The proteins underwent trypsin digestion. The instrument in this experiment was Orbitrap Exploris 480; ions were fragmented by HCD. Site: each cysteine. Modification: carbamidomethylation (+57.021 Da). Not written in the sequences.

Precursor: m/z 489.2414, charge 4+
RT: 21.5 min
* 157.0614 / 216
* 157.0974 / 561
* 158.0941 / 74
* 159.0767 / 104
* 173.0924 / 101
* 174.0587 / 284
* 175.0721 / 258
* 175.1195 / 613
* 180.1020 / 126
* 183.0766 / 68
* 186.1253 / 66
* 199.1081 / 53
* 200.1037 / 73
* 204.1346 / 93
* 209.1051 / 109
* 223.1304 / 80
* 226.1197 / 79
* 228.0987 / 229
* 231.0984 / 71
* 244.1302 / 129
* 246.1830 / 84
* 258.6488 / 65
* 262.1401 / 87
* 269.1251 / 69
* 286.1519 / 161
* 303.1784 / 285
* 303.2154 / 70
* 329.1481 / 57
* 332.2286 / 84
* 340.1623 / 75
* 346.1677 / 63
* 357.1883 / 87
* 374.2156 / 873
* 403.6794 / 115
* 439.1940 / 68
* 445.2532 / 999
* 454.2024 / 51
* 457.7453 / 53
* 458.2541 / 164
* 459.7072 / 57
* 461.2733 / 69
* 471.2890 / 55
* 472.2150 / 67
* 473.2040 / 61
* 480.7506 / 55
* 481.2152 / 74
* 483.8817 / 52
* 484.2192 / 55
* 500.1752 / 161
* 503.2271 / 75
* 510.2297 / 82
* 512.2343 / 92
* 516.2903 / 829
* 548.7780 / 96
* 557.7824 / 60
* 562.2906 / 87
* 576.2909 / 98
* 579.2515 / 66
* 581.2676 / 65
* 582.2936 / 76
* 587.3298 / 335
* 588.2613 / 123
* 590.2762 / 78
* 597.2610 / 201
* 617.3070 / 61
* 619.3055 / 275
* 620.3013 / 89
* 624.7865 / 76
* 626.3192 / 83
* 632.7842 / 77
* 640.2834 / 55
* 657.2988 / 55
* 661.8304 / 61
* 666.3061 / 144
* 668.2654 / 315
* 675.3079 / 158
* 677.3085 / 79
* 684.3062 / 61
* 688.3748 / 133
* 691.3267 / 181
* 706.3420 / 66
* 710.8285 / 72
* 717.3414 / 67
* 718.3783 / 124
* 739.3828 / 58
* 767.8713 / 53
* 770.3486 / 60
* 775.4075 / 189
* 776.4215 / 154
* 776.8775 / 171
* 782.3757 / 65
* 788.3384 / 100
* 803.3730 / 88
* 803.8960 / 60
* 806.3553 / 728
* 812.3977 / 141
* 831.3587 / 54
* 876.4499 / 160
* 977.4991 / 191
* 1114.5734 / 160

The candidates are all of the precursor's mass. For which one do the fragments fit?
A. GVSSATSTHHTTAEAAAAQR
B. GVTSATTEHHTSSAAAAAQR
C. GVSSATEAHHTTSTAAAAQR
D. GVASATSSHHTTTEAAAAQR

The peptide is GVSSATEAHHTTSTAAAAQR (C). b and y ions matched: 15 for A, 10 for B, 21 for C and 11 for D.

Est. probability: 0.99
Fragment annotation: 157.0614 internal SS-H2O, 157.0974 b2, 158.0941 y1-NH3, 159.0767 internal SA, 173.0924 internal AT, 175.0721 internal SS, 175.1195 y1, 200.1037 internal AQ, 209.1051 internal AH, 223.1304 y4^2, 226.1197 b3-H2O, 231.0984 internal TE, 244.1302 b3, 258.6488 y5^2, 286.1519 y2-NH3, 303.1784 y2, 340.1623 internal HTT, 357.1883 y3-NH3, 374.2156 y3, 439.1940 internal TEAH, 445.2532 y4, 516.2903 y5, 548.7780 y11-H2O^2, 557.7824 y11^2, 581.2676 b12-H2O^2, 587.3298 y6, 590.2762 b12^2, 617.3070 y12-H2O^2, 624.7865 b13-H2O^2, 626.3192 y12^2, 661.8304 y13^2, 675.3079 b14-H2O^2, 688.3748 y7, 710.8285 b15-H2O^2, 767.8713 y15-H2O^2, 775.4075 y8, 776.8775 y15^2, 812.3977 y16^2, 876.4499 y9, 977.4991 y10, 1114.5734 y11